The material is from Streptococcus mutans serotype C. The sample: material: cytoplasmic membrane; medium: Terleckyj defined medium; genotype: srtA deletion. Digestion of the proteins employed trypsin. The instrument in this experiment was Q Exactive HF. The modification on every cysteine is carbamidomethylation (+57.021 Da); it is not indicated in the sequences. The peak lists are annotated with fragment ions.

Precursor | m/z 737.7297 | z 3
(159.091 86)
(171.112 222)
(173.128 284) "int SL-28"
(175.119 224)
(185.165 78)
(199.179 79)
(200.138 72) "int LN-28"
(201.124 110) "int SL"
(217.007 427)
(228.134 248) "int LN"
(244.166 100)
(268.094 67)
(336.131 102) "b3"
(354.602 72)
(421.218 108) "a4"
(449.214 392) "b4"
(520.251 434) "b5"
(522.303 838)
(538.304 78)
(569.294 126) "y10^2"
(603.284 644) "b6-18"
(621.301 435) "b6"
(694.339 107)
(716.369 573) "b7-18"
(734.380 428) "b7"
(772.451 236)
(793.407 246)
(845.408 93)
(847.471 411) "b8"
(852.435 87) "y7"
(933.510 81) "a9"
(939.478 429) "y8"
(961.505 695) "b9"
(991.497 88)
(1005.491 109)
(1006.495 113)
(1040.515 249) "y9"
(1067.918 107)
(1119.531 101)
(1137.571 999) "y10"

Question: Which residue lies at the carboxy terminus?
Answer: K, lysine.

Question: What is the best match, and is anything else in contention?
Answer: (pyro)-QSHLATILNIPTSSLNEYVK
Certainty: 0.99
Could also be: none

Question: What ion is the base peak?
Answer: m/z 1137.571 is assigned as y10, that is, the last 10 residues (PTSSLNEYVK), charge 1+.

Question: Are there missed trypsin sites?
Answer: Count: 0.